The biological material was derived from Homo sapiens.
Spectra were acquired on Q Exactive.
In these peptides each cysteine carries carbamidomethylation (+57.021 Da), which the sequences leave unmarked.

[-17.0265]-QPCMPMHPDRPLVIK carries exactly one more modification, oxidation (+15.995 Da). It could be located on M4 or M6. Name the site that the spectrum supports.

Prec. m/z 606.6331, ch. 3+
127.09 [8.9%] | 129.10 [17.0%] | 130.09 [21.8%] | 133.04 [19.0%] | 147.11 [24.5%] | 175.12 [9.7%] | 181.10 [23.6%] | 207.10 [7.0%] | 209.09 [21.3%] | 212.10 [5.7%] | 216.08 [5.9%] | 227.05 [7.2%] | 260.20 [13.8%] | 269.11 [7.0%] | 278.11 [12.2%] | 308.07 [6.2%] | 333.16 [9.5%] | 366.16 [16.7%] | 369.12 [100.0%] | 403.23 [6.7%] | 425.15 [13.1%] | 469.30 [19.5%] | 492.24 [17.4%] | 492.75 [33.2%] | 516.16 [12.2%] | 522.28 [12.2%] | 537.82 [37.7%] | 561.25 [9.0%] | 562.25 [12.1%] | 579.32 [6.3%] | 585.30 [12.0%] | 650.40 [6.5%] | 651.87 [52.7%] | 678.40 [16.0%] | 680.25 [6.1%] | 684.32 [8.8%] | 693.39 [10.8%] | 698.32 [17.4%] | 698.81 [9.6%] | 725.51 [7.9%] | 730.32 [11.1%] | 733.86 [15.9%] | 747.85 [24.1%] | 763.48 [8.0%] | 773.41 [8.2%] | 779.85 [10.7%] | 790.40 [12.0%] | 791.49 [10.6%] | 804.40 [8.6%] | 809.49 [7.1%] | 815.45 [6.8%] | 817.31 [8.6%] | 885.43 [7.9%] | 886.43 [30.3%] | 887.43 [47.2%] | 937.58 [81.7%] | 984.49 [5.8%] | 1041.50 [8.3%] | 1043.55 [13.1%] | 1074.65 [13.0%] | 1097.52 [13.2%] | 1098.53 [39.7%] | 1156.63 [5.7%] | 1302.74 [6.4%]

The site is M4, that is, [-17.0265]-QPCM[+15.9949]PMHPDRPLVIK. The signal assigned to b4 at 516.16, y11(2+) at 651.87 and y11 at 1302.74 is compatible with M4 and not with M6.

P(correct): 0.99
Peaks accounted for:
369.12  b3
937.58  y8
651.87  y11(2+)
537.82  y9(2+)
147.11  y1
181.10  a2
130.09  y1-NH3
209.09  b2
469.30  y8(2+)
133.04  immonium C(cam)
129.10  y1-H2O
366.16  PMH internal
678.40  PDRPLV internal
260.20  y2
1074.65  y9
516.16  b4
585.30  p-CH4SO(3+)
730.32  b12(2+)
779.85  b13(2+)
817.31  b7-CH4SO
725.51  y6
269.11  MH internal
1302.74  y11
579.32  PDRPL internal
308.07  CM[+15.9949] internal
680.25  b6-CH4SO